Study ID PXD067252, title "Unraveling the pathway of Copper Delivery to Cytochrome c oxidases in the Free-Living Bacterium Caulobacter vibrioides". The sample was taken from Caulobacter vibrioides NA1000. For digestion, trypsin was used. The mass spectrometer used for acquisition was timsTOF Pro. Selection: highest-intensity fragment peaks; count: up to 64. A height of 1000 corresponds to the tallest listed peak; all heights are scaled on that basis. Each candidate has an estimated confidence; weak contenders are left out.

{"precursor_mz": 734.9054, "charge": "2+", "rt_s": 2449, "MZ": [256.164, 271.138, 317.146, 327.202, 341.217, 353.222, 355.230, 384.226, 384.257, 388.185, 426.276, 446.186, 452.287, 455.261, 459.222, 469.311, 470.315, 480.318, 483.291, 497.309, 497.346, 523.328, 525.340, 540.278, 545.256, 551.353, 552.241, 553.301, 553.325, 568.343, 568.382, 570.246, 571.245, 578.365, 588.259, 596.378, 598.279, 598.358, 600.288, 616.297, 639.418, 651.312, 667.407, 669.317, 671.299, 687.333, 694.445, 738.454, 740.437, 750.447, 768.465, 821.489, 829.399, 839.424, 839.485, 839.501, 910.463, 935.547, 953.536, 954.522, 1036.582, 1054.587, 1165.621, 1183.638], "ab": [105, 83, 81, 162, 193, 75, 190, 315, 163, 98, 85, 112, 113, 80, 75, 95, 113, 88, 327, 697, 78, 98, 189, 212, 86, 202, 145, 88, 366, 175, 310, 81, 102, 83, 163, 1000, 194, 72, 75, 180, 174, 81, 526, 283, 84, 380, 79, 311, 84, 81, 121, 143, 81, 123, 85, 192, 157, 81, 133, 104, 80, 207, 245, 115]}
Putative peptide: AALAGLVAATNTEVPA
ID confidence: 99%
Lower-ranked matches: nothing close
PTMs: none; Elemental formula: C64H109N17O22; Calculated monoisotopic mass: 1467.7933 Da; Precursor error: +2.0 ppm; Explained intensity: 49%; Bond coverage: 11 of 15; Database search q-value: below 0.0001; Protein's organism: Caulobacter vibrioides; Measured neutral mass: 1467.796 Da; Order taken from the database: A1-L3, V14-A16
Peak assignments: 256.16 b3 | 327.20 b4 | 384.23 b5 | 497.31 b6 | 596.38 b7 | 667.41 b8 | 738.45 b9 | 839.50 b10 | 953.54 b11 | 1054.59 b12 | 1183.64 b13 | 578.37 b7-H2O | 821.49 b10-H2O | 935.55 b11-H2O | 1036.58 b12-H2O | 1165.62 b13-H2O | 469.31 a6 | 568.38 a7 | 639.42 a8 | 317.15 internal TNT | 341.22 internal AGLV | 388.19 internal ATNT | 446.19 internal TNTE